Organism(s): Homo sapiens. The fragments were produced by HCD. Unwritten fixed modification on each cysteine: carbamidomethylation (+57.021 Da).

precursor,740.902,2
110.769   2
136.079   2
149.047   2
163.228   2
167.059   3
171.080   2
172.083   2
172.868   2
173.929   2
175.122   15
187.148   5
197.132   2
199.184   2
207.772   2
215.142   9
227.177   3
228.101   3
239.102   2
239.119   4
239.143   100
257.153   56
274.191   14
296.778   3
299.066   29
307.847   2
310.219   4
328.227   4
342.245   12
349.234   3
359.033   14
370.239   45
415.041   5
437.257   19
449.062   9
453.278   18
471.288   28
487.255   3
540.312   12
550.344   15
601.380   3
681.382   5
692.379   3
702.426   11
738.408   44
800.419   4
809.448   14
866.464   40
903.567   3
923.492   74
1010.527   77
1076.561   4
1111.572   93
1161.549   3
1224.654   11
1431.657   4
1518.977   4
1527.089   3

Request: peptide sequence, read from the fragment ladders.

The precursor at m/z 740.902, charge 2+, has a neutral mass of 1479.789 Da.

y series, C-terminal residue first, counted from water plus a proton (19.018):
y1 175.122: +156.104 = R
y2 274.191: +99.069 = V
y3 437.257: +163.066 = Y
y4 550.344: +113.087 = L/I
y5 681.382: +131.038 = M
y6 738.408: +57.026 = G
y7 809.448: +71.040 = A
y8 866.464: +57.016 = G
y9 923.492: +57.028 = G
y10 1010.527: +87.035 = S
y11 1111.572: +101.045 = T
y12 1224.654: +113.082 = L/I
Difference between MH+ and the last y ion: 256.14 = a gap consistent with K + Q

From the N-terminus, the b series, with one proton (1.007) as its origin:
b2 257.153: +256.146 = a gap consistent with K + Q
b3 370.239: +113.086 = L/I
b4 471.288: +101.049 = T
b ion 800.419: +329.131 = a stretch of undetermined residues

These steps get as far as [256.146]LTSGGAGMLYVR, leaving the gaps open. L = Leu or Ile.

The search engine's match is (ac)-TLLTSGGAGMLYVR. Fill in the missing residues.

256.146 Da is (ac)-TL, whose residues add up to 256.142.
The whole peptide comes to 1479.776 Da, against 1479.789 measured.

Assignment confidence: 99%
Assigned peaks: 136.079 = immonium Y, 175.122 = y(1), 187.148 = int. LT-CO, 197.132 = int. LT-H2O, 199.184 = int. LL-CO, 215.142 = int. LT, 227.177 = int. LL, 239.143 = b(2)-H2O, 257.153 = b(2), 274.191 = y(2), 310.219 = int. LLT-H2O, 328.227 = int. LLT, 342.245 = a(3), 370.239 = b(3), 437.257 = y(3), 453.278 = b(4)-H2O, 471.288 = b(4), 540.312 = b(5)-H2O, 550.344 = y(4), 681.382 = y(5), 738.408 = y(6), 800.419 = b(9), 809.448 = y(7), 866.464 = y(8), 923.492 = y(9), 1010.527 = y(10), 1111.572 = y(11), 1224.654 = y(12)